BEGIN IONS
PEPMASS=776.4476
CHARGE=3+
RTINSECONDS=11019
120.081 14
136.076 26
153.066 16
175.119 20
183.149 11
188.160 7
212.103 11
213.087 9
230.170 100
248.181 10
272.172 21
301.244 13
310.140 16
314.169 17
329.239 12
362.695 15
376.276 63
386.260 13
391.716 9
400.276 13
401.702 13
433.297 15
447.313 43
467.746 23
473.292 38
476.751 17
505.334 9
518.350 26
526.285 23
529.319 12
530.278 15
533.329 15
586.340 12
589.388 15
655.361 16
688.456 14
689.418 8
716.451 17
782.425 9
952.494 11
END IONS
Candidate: [TMT6plex]-ATAPPDSTVLADATVVAAAK[TMT6plex]
P(correct): 0.90
Competing matches: n/a
Mods: a TMT 6/10/11-plex tag on the N-terminus and a TMT 6/10/11-plex tag on K20; Theoretical neutral mass: 2326.3150 Da; Error: +2.6 ppm; Intensity explained: 44%; Cleavages seen: 7 of 19; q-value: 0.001; Stretches of unproven order: A1-A3, P4-D6, S7-V15
Labelled peaks:
376.276 y_1 +K[TMT6plex]
447.313 y_2 +A
518.350 y_3 +A
589.388 y_4 +A
688.456 y_5 +V
473.292 b_3 +[TMT6plex]-ATA
782.425 b_6 +PPD
952.494 b_8-18
310.140 internal PPD
230.170 cleaved tag

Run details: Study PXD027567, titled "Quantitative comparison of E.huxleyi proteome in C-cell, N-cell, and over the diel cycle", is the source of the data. The analysed material came from Emiliania huxleyi. enzyme=trypsin. Peptides were fragmented with HCD and the spectra were recorded on Q Exactive HF.